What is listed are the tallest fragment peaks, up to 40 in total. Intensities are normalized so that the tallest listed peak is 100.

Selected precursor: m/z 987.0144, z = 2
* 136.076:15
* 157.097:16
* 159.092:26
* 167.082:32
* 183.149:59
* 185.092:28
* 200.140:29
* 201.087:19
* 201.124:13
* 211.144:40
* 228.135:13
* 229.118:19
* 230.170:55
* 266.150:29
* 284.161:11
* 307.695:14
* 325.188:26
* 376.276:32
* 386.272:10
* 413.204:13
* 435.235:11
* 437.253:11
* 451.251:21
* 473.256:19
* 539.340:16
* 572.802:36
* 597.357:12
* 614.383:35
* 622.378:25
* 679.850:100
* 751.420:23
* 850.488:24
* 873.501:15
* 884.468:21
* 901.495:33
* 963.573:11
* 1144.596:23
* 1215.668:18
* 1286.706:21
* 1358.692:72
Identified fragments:
b10++ 679.850
b10 1358.692
intact tag 230.170
b8++ 572.802
b3 614.383
b6 901.495
int PSV-H2O 266.150
Imm-W 159.092
b8 1144.596
b6-NH3 884.468
y2-H2O 201.087
a6 873.501
int DLPS 413.204
b3-NH3 597.357
int PSV 284.161
b1 386.272
Assignment: (+229.16)-RIDSAEWGVDLPSVEA, probability 75%
Precursor neutral mass: 1972.014 Da

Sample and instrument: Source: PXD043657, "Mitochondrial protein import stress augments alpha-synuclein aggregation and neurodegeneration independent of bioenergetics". Source organism: Mus musculus. Triton X-100 insoluble spinal cord fraction, EasyPep trypsin/Lys-C digestion, TMT labelling, pooled, high-pH reversed-phase fractionation into 8 fractions, 135 min nanoLC gradient, Orbitrap Fusion Lumos, MS2 at 50k resolution. Experimental condition: material: spinal cord, Triton X-100 insoluble fraction; extract: 0.5% Triton X-100 insoluble fraction. Peptides were generated by digestion with trypsin. MS/MS acquired on Orbitrap Fusion Lumos.